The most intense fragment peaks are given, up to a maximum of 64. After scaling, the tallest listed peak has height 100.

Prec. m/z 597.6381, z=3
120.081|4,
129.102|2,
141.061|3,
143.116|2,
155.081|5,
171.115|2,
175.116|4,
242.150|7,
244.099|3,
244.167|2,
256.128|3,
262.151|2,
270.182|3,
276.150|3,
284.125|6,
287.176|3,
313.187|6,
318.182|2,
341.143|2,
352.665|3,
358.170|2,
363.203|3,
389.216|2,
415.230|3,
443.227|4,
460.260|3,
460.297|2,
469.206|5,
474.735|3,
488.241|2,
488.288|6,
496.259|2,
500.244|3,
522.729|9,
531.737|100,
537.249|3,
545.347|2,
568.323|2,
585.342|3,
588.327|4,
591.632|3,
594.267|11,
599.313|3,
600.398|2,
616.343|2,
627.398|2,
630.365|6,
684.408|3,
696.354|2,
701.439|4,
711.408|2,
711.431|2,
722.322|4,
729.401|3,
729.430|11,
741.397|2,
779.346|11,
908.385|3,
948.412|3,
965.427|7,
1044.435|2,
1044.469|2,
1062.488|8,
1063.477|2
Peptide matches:
1. LQAFLGVPGEGQGC(pam)TSR	probable, 90%
Modifications: propionamide on C14; Elemental formula: C76H123N23O25S; Precursor error: +8.0 ppm; Share of listed intensity explained: 72%; Backbone bonds with an ion: 14 of 16; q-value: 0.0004
Matched peaks: 120.081 [F immonium]; 155.081 [internal-PG]; 175.116 [y1]; 242.150 [b2]; 262.151 [y2]; 270.182 [internal-LGV]; 284.125 [internal-PGE]; 313.187 [b3]; 318.182 [internal-FLG]; 341.143 [internal-PGEG]; 352.665 [y6-18^2]; 363.203 [y3]; 389.216 [internal-AFLG]; 443.227 [b4-17]; 460.260 [b4]; 469.206 [internal-PGEGQ]; 522.729 [y10-18^2]; 531.737 [y10^2]; 537.249 [y4]; 591.632 [prec-18^3]; 594.267 [y5]; 630.365 [b6]; 701.439 [a7]; 711.408 [b7-18]; 722.322 [y6]; 729.430 [b7]; 779.346 [y7]; 908.385 [y8]; 965.427 [y9]; 1044.469 [y10-18]

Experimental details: Proteins were subjected to digestion with trypsin. Fragmentation was carried out by HCD.